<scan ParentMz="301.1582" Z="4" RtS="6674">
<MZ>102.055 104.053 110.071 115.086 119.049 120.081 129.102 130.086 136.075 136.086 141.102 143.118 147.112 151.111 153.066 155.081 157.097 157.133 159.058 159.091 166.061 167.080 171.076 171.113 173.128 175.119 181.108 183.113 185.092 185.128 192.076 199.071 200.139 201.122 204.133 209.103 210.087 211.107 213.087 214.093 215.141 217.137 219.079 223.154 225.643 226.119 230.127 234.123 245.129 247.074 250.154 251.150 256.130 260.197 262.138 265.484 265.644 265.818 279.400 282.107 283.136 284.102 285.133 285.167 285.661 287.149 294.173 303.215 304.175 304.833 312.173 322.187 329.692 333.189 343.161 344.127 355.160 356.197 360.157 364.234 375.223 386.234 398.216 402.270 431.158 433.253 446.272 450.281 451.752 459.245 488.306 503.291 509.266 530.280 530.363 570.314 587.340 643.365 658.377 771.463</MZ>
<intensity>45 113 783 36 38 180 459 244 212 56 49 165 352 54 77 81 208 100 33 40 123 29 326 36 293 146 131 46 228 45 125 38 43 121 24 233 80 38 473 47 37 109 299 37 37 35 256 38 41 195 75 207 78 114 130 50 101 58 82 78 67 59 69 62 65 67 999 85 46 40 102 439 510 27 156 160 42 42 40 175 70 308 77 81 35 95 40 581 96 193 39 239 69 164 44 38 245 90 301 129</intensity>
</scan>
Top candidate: SPDMLAHFRK
Probability correct: 99%
Mods: none
Chemical formula: C53H84N16O14S
Intensity explained: 62%
Bond coverage: 9 of 9
From protein: AP-1 complex subunit gamma-1 (AP1G1, O43747)
Observed mass: 1200.604 Da
Stretches of unproven order: none
Peak annotations:
y4++: 294.173
H immonium: 110.071
y3+: 450.281
y5++: 329.692
internal-PD: 213.087
y1-H2O+: 129.102
internal-LAH: 322.187
y1+: 147.112
y6++: 386.234
y5+: 658.377
internal-DM-CO: 219.079
y4+: 587.340
y1-NH3+: 130.086
internal-AH: 209.103
b2+: 185.092
a2+: 157.097
internal-DM: 247.074
F immonium: 120.081
internal-PDM: 344.127
internal-AH-CO: 181.108
y6+: 771.463
M immonium: 104.053
internal-ML-CO: 217.137
internal-LA-CO: 157.133
y7++: 451.752
y3-NH3+: 433.253
y2+: 303.215
y9++++: 279.400
b3-H2O+: 282.107
internal-HF: 285.133
y8++: 509.266
y4-NH3++: 285.661
internal-PD M+1: 214.093
internal-FR: 304.175
internal-LA: 185.128
internal-ML: 245.129
internal-DML: 360.157
y4-NH3+: 570.314
y3++: 225.643
b4+: 431.158
b2-H2O+: 167.080

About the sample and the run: The analysed material came from Homo sapiens. Sample details: material: cell line; strain: TYKNUCP. Peptides were generated by digestion with trypsin. Fragmented by HCD.